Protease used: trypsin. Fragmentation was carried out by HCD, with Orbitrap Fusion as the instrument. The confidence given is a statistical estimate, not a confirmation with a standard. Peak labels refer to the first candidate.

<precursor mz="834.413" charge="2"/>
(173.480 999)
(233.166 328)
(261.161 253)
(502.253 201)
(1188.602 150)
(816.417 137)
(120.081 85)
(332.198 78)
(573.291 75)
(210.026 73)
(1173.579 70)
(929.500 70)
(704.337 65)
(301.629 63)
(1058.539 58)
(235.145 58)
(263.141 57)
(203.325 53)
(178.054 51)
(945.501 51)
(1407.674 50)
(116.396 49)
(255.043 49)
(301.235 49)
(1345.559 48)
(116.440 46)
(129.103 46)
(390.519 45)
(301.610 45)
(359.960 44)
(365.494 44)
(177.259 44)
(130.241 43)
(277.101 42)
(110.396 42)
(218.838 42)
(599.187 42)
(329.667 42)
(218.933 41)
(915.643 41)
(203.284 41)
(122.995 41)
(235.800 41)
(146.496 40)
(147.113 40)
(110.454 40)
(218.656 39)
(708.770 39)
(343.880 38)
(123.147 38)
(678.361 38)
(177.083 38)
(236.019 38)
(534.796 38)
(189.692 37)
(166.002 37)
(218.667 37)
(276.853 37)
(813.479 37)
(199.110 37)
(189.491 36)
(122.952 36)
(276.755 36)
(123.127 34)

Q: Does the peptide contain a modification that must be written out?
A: No, none to report.

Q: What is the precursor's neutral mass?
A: 1666.811 Da, found by subtracting 1.00728 from the m/z and multiplying the difference by 2.

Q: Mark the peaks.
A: 147.113 y_1 +K, 502.253 y_4 +PEE, 573.291 y_5 +A, 816.417 y_7 +DK, 929.500 y_8 +I, 1058.539 y_9 +E, 1173.579 y_10 +D, 1407.674 y_12 +AY, 704.337 y_12++, 261.161 b_2 +FI, 332.198 b_3 +A, 129.103 y_1-H2O, 233.166 a_2, 120.081 imm. F

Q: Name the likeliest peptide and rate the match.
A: FIAYDEIDKAPEEK (confidence 99%)